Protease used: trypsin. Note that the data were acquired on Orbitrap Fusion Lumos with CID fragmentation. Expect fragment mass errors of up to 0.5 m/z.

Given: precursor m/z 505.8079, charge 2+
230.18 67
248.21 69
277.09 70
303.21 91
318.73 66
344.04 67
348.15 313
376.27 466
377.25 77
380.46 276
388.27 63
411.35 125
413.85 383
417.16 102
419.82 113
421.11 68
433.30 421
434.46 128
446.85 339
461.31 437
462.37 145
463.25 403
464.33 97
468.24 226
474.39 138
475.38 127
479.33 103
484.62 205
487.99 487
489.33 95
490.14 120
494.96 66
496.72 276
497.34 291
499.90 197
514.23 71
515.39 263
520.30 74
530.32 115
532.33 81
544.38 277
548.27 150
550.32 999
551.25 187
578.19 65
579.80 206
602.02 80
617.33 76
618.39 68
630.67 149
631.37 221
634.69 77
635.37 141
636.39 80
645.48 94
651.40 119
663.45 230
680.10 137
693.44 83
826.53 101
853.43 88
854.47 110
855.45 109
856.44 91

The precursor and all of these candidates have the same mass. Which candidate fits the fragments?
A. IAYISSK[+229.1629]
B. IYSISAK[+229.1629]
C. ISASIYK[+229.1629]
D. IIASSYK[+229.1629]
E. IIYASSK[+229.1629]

IAYISSK[+229.1629], labeled A.

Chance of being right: 0.98
Assignments: {"348.15": "b3+", "376.27": "y1+", "377.25": "y1+ isotope", "413.85": "y5++", "461.31": "b4+", "462.37": "b4+ isotope", "463.25": "y2+", "464.33": "y2+ isotope", "496.72": "precursor-H2O++", "520.30": "a5+", "530.32": "b5-H2O+", "532.33": "y3-H2O+", "548.27": "b5+", "550.32": "y3+", "551.25": "y3+ isotope", "617.33": "b6-H2O+", "635.37": "b6+", "663.45": "y4+", "826.53": "y5+"}